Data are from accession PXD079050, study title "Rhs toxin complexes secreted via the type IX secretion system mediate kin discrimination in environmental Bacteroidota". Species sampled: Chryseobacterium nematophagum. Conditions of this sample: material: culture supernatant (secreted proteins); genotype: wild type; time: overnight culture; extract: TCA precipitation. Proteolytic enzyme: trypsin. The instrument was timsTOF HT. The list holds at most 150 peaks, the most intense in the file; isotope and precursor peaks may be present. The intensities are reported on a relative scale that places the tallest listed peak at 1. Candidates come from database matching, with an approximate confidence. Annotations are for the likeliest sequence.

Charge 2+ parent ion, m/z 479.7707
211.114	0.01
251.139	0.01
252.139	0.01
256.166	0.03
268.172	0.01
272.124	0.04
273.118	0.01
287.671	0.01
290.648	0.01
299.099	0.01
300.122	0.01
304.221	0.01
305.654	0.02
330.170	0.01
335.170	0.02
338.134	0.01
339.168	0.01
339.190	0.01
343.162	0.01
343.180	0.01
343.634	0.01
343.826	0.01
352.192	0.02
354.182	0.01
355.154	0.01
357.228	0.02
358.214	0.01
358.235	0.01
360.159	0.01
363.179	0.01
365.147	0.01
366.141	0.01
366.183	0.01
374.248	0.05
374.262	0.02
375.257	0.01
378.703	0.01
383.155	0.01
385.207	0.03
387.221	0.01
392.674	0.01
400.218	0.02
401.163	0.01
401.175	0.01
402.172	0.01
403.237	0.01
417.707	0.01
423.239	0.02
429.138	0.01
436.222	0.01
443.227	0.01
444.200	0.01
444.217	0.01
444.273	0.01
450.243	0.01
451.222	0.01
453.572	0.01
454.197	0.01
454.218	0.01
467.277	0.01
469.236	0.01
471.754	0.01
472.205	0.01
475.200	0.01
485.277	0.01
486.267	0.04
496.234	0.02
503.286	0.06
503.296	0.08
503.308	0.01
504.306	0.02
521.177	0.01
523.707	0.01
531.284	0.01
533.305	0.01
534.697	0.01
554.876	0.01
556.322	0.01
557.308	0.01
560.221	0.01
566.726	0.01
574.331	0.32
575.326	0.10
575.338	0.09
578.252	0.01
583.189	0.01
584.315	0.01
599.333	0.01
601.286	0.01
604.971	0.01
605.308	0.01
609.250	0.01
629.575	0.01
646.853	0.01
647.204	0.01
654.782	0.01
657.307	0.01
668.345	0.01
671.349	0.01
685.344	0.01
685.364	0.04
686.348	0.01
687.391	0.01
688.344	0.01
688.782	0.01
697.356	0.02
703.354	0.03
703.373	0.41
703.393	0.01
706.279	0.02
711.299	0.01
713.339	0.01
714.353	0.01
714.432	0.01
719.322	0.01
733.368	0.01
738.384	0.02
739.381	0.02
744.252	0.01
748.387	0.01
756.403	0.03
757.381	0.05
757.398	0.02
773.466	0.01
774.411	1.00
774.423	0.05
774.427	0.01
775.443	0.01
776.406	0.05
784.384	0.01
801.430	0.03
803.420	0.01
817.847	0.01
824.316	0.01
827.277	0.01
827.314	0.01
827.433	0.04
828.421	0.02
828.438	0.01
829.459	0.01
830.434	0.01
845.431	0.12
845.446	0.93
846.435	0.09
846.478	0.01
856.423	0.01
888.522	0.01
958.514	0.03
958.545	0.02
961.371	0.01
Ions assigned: 374.248 is y3; 503.296 is y4; 574.331 is y5; 287.671 is y5^2; 703.373 is y6; 352.192 is y6^2; 774.411 is y7; 845.446 is y8; 256.166 is b3; 385.207 is b4; 357.228 is y3-NH3; 485.277 is y4-H2O; 486.267 is y4-NH3; 556.322 is y5-H2O; 557.308 is y5-NH3; 685.364 is y6-H2O; 686.348 is y6-NH3; 756.403 is y7-H2O; 757.381 is y7-NH3; 378.703 is y7-H2O^2; 827.433 is y8-H2O; 828.421 is y8-NH3; 272.124 is int AAE; 343.162 is int AAEA; 400.218 is int AEAK; 358.235 is y3-NH3 M+1; 575.338 is y5 M+1; 828.438 is y8-H2O M+1
First choice: IAAEAEAKR 0.99
Formula: C40H71N13O14
Calculated monoisotopic mass: 957.5243 Da
Mass error: +2.6 ppm
Explained intensity: 67%
Bond coverage: 6 of 8
Measured neutral mass: 957.527 Da
Stretches of unproven order: A7-R9